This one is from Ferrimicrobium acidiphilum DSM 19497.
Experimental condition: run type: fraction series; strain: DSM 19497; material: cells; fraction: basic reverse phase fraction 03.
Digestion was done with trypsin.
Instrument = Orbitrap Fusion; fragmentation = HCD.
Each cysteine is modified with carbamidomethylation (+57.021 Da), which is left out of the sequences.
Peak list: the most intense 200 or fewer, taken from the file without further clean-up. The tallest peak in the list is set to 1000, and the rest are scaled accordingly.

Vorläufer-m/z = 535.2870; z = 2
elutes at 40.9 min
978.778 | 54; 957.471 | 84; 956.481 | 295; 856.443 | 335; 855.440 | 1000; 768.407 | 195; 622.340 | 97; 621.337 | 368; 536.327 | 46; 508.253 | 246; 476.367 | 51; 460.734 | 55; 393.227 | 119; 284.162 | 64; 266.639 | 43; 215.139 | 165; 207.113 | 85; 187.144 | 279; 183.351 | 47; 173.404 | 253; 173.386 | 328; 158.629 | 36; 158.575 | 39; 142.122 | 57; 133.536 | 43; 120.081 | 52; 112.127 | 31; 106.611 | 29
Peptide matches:
1. LTSFLDFAR (very strong)
Error: -0.9 ppm
Explained intensity: 72%
Backbone bonds with an ion: 6 of 8
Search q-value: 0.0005
Protein: dTDP-glucose 4,6-dehydratase (rfbB, A0A0D8FUD2)
Observed mass: 1068.559 Da
Order not fixed by the main ion series: F7-R9
Fragment ions:
Imm-F: 120.081
a_2+: 187.144
b_2+: 215.139
b_3-H2O+: 284.162
y_3+: 393.227
y_4+: 508.253
y_5+: 621.337
y_5+ M+1: 622.340
y_6+: 768.407
y_7+: 855.440
y_7+ M+1: 856.443
y_8+: 956.481